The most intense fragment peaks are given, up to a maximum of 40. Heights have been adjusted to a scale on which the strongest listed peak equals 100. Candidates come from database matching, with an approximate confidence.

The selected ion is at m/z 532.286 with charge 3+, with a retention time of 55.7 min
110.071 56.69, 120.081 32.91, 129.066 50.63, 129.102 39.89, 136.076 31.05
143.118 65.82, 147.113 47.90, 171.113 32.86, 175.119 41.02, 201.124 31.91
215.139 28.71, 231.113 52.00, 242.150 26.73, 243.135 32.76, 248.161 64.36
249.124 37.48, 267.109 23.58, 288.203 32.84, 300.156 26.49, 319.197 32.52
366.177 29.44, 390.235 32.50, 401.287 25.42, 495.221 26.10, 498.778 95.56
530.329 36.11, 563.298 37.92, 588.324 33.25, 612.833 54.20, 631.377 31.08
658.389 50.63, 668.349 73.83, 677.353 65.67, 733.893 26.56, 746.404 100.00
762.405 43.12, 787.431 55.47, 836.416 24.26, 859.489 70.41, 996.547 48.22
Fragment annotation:
- y1, 147.11
- y2, 248.16
- y3, 319.20
- y4, 390.24
- y6, 631.38
- y7, 746.40
- y8, 859.49
- y9, 996.55
- y9^2, 498.78
- y10^2, 563.30
- y11^2, 612.83
- y12^2, 677.35
- y13^2, 733.89
- y14^2, 762.41
- b2, 129.07
- b3, 242.15
- y1-18, 129.10
- y12-18^2, 668.35
- int GL-28, 143.12
- int GL, 171.11
- int LE-28, 215.14
- int LE, 243.14
- int EH, 267.11
- int GLE, 300.16
- int VEH, 366.18
- int EVEH, 495.22
- immonium H, 110.07
Best candidate: AGLEVEHIDIQAATK - high
Elemental formula: C69H115N19O24; Calculated mass: 1593.8362 Da; Matched intensity: 72%; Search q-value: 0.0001; Organism: Dehalobacter restrictus; Order taken from the database: I10-Q11
Apparently also in the isolation window: EFEQELLR (2+, m/z 532.28): y1 175.12, y2 288.20, y3 401.29, y4 530.33, y5 658.39, y6 787.43

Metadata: The sample was taken from Dehalobacter restrictus. Protein cleavage by trypsin. Acquisition: HCD on Orbitrap Exploris 480.